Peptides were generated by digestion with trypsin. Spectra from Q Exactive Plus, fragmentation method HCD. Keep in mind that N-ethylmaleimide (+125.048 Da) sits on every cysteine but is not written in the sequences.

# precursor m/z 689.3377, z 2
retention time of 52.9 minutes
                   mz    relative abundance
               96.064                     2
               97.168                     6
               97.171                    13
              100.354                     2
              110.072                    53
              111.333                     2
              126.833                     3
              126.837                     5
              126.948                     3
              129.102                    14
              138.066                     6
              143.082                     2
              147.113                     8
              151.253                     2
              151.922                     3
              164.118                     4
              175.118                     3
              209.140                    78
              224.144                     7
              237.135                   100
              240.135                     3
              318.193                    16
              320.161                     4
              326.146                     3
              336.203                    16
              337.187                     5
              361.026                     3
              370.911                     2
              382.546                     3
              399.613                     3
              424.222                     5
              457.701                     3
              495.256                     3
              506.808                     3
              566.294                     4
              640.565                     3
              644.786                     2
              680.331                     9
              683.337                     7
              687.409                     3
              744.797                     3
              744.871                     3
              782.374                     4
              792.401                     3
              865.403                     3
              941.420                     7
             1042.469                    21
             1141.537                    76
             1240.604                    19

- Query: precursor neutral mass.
  1376.661 Da = 2 × (m/z − 1.00728).

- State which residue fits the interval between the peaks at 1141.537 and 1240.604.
  The peaks are 99.067 apart, matching valine (V) with residue mass 99.068.

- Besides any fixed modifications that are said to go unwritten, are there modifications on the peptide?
  Yes. Modification list: oxidation to kynurenine on W11.

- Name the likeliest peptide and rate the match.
  HVVTEESTASW(kyn)K
Chance of being right: 90%

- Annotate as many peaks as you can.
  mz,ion
237.135,b2
209.140,a2
1141.537,y10
110.072,imm H
1042.469,y9
1240.604,y11
336.203,b3
318.193,b3-H2O
129.102,y1-H2O
680.331,precursor-H2O++
147.113,y1
941.420,y8
683.337,y6
337.187,y2
424.222,y3
320.161,y2-NH3
566.294,b5
782.374,b7
865.403,b8-H2O
495.256,y4

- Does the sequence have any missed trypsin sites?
  It has none.

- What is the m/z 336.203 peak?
  The peak at m/z 336.203 is b3: the first 3 residues (HVV), charge 1+.

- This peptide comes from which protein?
  phosphatidate phosphatase (Lpin, Q8SXP0), residues 421 to 432; number of other genes with the same peptide: 1.

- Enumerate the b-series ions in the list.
  b2, b3, b5 and b7.